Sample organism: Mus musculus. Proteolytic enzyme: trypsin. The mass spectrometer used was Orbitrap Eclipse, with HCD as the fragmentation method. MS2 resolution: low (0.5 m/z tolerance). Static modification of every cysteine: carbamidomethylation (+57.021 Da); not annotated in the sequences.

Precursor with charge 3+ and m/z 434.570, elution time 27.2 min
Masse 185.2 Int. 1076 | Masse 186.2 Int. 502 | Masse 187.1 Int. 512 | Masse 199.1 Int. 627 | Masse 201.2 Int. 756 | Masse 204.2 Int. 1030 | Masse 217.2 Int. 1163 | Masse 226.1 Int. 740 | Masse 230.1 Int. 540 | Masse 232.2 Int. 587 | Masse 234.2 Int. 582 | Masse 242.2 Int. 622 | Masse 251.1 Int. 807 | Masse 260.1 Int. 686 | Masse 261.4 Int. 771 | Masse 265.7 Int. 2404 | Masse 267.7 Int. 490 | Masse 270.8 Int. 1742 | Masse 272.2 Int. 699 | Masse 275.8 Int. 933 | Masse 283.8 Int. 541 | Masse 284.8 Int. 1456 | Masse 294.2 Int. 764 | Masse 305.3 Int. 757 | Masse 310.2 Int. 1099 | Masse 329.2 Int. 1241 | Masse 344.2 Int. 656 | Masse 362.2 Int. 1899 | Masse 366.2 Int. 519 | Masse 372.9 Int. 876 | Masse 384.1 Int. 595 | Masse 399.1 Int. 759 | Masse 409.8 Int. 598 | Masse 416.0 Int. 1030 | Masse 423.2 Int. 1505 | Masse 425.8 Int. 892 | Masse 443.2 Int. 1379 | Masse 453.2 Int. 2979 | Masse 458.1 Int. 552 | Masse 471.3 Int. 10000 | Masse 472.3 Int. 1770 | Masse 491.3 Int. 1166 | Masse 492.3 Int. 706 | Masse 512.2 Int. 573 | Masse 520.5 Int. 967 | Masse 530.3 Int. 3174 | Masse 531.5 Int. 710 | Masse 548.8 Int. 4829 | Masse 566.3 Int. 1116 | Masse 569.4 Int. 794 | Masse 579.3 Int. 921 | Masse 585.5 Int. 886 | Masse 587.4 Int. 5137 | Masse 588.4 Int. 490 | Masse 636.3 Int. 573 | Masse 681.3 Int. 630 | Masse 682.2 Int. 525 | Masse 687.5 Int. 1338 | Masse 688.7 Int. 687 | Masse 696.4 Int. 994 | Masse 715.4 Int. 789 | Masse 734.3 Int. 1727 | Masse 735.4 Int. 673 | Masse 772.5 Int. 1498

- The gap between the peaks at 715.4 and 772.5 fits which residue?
  Gap: 57.1 | Match: glycine (G) | Residue mass: 57.0

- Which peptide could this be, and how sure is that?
  RLGGSPFGPAGTGK (high, 99%)

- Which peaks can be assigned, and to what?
  204.2  y2
305.3  y3
362.2  y4
217.2  y5²⁺
530.3  y6
265.7  y6²⁺
587.4  y7
294.2  y7²⁺
734.3  y8
471.3  b5
284.8  b6²⁺
715.4  b7
772.5  b8
344.2  y4-H2O
453.2  b5-H2O
472.3  b5 M+1
531.5  y6 M+1
588.4  y7 M+1
735.4  y8 M+1